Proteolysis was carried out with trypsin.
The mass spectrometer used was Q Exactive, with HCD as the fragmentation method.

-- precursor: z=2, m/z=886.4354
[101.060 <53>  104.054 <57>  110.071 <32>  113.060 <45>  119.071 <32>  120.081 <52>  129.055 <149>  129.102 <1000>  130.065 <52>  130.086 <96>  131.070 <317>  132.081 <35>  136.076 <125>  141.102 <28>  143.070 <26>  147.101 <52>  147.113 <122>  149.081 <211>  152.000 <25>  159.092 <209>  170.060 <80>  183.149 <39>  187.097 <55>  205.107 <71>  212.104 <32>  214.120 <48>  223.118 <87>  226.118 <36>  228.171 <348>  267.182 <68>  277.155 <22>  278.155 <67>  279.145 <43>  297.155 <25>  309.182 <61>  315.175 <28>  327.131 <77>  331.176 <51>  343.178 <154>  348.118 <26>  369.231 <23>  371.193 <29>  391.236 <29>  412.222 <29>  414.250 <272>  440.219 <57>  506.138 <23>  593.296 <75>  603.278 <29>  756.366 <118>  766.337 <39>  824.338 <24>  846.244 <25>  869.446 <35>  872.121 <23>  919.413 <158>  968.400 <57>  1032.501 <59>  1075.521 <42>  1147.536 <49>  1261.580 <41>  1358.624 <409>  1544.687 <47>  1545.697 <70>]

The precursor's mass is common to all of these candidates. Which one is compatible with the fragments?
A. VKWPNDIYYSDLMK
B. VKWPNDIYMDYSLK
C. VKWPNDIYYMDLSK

VKWPNDIYYSDLMK, choice A. The b and y ions that match come to 13 for A, 10 for B and 11 for C.

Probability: 0.99
Peak annotations:
| m/z | ion |
|---|---|
| 104.054 | Imm-M |
| 129.102 | y1-H2O |
| 130.086 | y1-NH3 |
| 136.076 | Imm-Y |
| 147.113 | y1 |
| 159.092 | Imm-W |
| 228.171 | b2 |
| 278.155 | y2 |
| 327.131 | int(PND) |
| 391.236 | y3 |
| 414.250 | b3 |
| 440.219 | int(IYY) |
| 593.296 | y5 |
| 603.278 | int(PNDIY) |
| 756.366 | y6 |
| 766.337 | int(PNDIYY) |
| 919.413 | y7 |
| 1032.501 | y8 |
| 1147.536 | y9 |
| 1261.580 | y10 |
| 1358.624 | y11 |
| 1544.687 | y12 |
| 1545.697 | y12 13C |